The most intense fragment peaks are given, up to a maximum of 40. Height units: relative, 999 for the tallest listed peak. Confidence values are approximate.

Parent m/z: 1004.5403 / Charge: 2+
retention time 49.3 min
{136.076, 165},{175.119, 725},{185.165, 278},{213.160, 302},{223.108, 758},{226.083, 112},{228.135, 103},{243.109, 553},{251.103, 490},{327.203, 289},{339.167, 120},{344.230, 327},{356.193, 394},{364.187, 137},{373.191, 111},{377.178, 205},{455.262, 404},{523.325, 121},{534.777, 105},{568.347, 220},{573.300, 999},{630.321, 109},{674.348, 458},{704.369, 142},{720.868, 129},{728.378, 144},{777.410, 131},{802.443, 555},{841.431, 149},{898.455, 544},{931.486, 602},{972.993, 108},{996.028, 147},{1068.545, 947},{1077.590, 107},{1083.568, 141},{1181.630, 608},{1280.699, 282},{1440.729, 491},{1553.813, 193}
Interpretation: VLNQLC(cam)VLHEKTPVSDR [99%]
Theoretical neutral mass: 2007.0571 Da; Error: +4.4 ppm; Cleavages seen: 13 of 16; Protein match: Albumin (ALB, P02768); Position in protein: 480-496; Protein's organism: Homo sapiens
What each peak is: 175.119 (y1+), 185.165 (a2+), 213.160 (b2+), 228.135 (internal-LN), 243.109 (internal-NQ), 327.203 (b3+), 356.193 (internal-LNQ), 373.191 (internal-LC(cam)V), 377.178 (y3+), 455.262 (b4+), 534.777 (y9++), 568.347 (b5+), 573.300 (y5+), 674.348 (y6+), 720.868 (y12++), 728.378 (b6+), 777.410 (y13++), 802.443 (y7+), 898.455 (y15++), 931.486 (y8+), 996.028 (precursor-NH3++), 1068.545 (y9+), 1077.590 (b9+), 1181.630 (y10+), 1280.699 (y11+), 1440.729 (y12+), 1553.813 (y13+)

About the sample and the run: Sample source (organism): Homo sapiens. Recorded for this sample: clinical group: histologically normal; time: fetal; material: liver; extract: basic reversed-phase peptide fractionation; method: basic reversed-phase fractionation, LTQ Orbitrap Elite; fraction: 19. Spectra were acquired by HCD fragmentation.